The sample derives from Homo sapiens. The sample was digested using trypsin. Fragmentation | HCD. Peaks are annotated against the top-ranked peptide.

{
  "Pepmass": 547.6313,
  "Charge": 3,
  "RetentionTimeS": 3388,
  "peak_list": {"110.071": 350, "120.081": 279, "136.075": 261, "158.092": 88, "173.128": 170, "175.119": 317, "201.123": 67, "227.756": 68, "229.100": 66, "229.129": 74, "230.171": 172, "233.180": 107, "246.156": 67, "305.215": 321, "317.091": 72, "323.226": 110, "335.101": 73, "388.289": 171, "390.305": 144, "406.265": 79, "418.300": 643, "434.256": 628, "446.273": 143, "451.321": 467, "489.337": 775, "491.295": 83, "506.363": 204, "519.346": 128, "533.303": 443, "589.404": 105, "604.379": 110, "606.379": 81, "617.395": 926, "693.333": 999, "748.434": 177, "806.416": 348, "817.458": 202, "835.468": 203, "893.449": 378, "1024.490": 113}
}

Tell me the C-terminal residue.
That is arginine (R).

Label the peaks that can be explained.
y1: 175.119
y2: 246.156
y4: 446.273
y5: 533.303
y6: 693.333
y7: 806.416
y8: 893.449
y9: 1024.490
b1: 418.300
b2: 489.337
b3: 617.395
b4: 748.434
b5: 835.468
y1-17: 158.092
y2-17: 229.129
b5-18: 817.458
a1: 390.305
a3: 589.404
SI-28 internal: 173.128
SI internal: 201.123
C[Carbamidomethyl]SS-18 internal: 317.091
C[Carbamidomethyl]SS internal: 335.101
intact tag: 305.215

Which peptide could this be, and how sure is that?
  [TMTpro]-LAQMSIC[Carbamidomethyl]SSLAR [very high, 99%]